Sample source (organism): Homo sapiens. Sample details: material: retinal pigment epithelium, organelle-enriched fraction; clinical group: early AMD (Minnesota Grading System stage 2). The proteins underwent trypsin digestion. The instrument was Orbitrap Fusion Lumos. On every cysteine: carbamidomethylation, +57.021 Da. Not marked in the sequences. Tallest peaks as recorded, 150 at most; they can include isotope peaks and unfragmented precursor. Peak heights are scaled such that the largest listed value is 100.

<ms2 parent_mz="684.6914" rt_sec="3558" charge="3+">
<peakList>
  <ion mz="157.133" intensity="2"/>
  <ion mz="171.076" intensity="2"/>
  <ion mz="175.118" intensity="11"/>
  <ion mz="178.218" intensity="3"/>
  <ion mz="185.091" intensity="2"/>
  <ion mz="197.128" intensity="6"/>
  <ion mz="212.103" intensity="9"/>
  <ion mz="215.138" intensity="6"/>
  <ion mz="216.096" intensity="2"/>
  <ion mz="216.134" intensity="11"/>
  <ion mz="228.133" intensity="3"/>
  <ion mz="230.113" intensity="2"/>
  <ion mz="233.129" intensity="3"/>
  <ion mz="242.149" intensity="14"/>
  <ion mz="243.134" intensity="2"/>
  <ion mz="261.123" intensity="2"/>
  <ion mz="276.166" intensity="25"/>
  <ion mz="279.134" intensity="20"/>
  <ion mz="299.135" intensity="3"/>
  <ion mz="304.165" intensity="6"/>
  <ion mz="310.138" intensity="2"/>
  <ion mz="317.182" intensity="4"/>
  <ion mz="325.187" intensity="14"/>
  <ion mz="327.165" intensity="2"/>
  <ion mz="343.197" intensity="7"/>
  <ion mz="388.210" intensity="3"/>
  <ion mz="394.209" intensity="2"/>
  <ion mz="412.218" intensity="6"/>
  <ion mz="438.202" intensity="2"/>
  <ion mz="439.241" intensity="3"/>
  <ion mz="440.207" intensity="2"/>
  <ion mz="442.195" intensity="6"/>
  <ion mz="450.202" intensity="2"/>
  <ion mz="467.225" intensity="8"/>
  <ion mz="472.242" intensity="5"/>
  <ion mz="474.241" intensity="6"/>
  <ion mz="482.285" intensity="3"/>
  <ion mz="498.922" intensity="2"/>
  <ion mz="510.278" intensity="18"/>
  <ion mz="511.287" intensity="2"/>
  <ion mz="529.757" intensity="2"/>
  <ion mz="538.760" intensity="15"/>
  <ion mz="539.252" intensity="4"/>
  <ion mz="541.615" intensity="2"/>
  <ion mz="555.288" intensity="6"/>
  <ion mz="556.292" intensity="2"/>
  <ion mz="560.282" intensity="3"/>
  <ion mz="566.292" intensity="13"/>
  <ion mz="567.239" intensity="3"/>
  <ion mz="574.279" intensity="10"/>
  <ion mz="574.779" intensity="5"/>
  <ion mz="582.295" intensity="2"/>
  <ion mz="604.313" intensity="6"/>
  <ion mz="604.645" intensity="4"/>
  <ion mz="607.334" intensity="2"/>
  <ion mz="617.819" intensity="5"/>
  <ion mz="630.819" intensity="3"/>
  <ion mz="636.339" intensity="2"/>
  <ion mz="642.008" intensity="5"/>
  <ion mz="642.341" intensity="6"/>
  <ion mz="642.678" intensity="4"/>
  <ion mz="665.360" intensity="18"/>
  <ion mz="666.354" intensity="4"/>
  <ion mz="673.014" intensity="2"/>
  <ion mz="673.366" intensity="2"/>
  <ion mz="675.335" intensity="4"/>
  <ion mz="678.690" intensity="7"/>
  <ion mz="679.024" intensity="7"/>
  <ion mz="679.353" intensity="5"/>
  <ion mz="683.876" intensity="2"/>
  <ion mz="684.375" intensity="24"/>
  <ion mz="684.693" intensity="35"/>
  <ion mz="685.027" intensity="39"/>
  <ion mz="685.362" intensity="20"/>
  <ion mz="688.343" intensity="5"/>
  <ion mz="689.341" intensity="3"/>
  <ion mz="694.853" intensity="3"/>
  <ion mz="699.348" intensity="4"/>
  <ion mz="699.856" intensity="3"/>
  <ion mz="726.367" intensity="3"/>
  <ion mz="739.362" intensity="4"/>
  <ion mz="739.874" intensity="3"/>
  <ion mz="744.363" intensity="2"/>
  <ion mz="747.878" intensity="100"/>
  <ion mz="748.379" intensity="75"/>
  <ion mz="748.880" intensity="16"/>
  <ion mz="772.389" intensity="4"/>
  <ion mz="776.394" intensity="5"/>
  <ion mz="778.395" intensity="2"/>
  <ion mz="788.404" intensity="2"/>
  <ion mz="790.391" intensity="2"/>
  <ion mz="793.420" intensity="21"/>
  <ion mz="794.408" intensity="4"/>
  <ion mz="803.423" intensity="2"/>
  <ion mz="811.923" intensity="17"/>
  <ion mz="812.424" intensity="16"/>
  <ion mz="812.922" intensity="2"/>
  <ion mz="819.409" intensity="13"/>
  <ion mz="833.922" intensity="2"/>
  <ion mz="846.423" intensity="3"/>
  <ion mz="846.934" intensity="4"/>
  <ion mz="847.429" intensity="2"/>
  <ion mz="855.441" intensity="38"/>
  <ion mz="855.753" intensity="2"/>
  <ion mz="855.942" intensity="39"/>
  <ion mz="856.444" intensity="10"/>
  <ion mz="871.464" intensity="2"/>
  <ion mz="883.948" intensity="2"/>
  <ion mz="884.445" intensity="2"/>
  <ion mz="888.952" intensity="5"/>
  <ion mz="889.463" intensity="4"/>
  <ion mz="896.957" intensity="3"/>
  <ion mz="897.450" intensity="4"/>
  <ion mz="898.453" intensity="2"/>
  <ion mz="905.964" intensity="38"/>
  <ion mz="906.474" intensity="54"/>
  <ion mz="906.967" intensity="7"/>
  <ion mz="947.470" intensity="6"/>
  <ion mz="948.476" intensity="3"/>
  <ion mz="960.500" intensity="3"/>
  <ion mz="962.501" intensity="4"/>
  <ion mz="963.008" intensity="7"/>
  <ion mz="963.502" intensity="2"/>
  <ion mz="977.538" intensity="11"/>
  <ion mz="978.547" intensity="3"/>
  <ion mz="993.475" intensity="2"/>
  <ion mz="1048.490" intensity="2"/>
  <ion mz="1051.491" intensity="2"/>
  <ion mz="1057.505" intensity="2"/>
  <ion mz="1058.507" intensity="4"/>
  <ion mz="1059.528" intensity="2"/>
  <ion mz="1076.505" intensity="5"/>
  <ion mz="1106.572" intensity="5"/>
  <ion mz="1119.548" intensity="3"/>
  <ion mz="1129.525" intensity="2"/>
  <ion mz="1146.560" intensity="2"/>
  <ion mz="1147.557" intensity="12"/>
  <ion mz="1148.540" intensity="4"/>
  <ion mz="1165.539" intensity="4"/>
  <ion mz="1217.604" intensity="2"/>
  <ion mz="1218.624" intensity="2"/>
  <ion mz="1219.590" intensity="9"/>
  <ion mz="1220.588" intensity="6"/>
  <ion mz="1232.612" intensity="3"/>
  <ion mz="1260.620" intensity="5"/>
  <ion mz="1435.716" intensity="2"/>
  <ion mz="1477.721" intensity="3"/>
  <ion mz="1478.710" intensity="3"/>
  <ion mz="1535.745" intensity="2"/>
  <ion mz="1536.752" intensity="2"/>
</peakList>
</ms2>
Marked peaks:
ion	m/z
y1	175.118
y2	276.166
y5	688.343
y9++	582.295
y10++	617.819
y11++	699.348
y12++	747.878
y13++	811.923
y14++	855.441
y15++	905.964
y15+++	604.313
y16++	962.501
y16+++	642.008
b3	242.149
b4	343.197
b16++	888.952
y9-NH3	1146.560
y10-NH3	1217.604
y12-NH3	1477.721
y12-NH3++	739.362
y15-H2O++	896.957
y15-NH3++	897.450
b4-H2O	325.187
b5-H2O	412.218
b9-H2O	871.464
precursor-H2O+++	678.690
precursor+++	684.693
int. LT-H2O	197.128
int. LT	215.138
int. SK	216.134
int. PY-CO	233.129
int. PY	261.123
int. TSK	317.182
y15+++ M+1	604.645
y16+++ M+1	642.341
y16+++ M+2	642.678
precursor-H2O+++ M+1	679.024
precursor-H2O+++ M+2	679.353
precursor+++ M+1	685.027
precursor+++ M+2	685.362
y5 M+1	689.341
y11++ M+1	699.856
y12++ M+1	748.379
y12++ M+2	748.880
y13++ M+1	812.424
y13++ M+2	812.922
y14++ M+1	855.942
y14++ M+2	856.444
y16++ M+1	963.008
y16++ M+2	963.502
Sequences that fit:
#1 GALTSKPYAFTARPWETR (99%)
Monoisotopic mass: 2051.0589 Da
Error: -3.2 ppm
Share of listed intensity explained: 56%
Bond coverage: 11 of 17
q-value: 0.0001
Protein: NADH-ubiquinone oxidoreductase 75 kDa subunit, mitochondrial (NDUFS1, P28331)
Residues: 229-246
Species: Homo sapiens
Neutral mass: 2051.052 Da